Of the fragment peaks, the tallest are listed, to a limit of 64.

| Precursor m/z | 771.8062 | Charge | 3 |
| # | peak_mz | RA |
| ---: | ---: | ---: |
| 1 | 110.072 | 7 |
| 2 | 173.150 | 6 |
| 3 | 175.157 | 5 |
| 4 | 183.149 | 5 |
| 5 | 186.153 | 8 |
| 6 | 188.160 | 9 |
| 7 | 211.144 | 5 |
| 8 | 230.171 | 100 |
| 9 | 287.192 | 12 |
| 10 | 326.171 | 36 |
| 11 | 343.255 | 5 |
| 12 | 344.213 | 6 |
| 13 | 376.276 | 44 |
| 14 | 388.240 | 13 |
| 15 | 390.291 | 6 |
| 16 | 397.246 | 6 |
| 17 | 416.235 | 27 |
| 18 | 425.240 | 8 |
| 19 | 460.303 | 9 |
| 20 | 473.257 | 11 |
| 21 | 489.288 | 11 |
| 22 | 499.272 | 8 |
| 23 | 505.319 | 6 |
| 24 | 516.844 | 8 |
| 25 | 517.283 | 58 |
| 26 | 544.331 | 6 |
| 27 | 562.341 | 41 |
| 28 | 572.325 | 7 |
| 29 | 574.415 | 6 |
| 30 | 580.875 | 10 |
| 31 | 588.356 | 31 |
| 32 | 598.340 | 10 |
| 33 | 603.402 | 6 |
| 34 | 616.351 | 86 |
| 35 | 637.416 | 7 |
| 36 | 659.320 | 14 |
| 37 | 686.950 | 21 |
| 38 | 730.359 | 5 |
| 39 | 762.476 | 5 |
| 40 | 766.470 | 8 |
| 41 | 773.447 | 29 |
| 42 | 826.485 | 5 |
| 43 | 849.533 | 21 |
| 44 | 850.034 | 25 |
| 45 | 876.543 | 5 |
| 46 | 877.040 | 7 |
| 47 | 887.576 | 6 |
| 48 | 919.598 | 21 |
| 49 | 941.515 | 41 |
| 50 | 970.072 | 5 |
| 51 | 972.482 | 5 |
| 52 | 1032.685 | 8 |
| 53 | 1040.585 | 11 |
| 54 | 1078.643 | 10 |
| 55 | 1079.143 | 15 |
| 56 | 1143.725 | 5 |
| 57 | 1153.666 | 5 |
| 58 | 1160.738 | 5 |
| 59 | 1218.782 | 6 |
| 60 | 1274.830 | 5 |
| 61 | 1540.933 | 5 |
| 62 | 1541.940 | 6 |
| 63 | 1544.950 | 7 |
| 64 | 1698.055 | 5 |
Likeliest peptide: (tmt)-GETVPLDVLQIK(tmt)GEK(tmt) (0.99)
PTMs: a TMT 6/10/11-plex tag on the N-terminus, a TMT 6/10/11-plex tag on K12 and a TMT 6/10/11-plex tag on K15
Chemical formula: C96[13C]12H184N21[15N]3O30
Calculated monoisotopic mass: 2312.3924 Da
Mass error: +1.9 ppm
Intensity explained: 77%
Bond coverage: 13 of 14
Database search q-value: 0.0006
Protein match: Acylglycerol kinase, mitochondrial (Agk, Q9ESW4)
Organism: Mus musculus
Residues whose order the peaks leave open: P5-L6
Fragment matches: 376.276 -> y1+; 505.319 -> y2+; 562.341 -> y3+; 919.598 -> y4+; 460.303 -> y4++; 1032.685 -> y5+; 516.844 -> y5++; 1160.738 -> y6+; 580.875 -> y6++; 637.416 -> y7++; 686.950 -> y8++; 1698.055 -> y11+; 849.533 -> y11++; 287.192 -> b1+; 416.235 -> b2+; 517.283 -> b3+; 616.351 -> b4+; 826.485 -> b6+; 941.515 -> b7+; 1040.585 -> b8+; 1153.666 -> b9+; 876.543 -> b12++; 544.331 -> y3-H2O+; 1143.725 -> y6-NH3+; 499.272 -> b3-H2O+; 598.340 -> b4-H2O+; 388.240 -> a2+; 489.288 -> a3+; 588.356 -> a4+; 183.149 -> PL-CO internal; 211.144 -> PL internal; 326.171 -> PLD internal; 425.240 -> VPLD internal; 230.171 -> cleaved tag; 850.034 -> y11++ isotope; 877.040 -> b12++ isotope

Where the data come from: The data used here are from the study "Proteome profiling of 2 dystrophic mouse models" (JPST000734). organism=Mus musculus. Conditions of this sample: strain: C57BL/6 background; material: tibialis anterior muscle; health: mixed: healthy and Duchenne muscular dystrophy models; time: 16 weeks of age; multiplexed genotypes: wild type, mdx, mdx52 (3 mice each); fraction: IEF fraction 60. The protease used was trypsin. The instrument was Q Exactive, and the fragmentation method was HCD.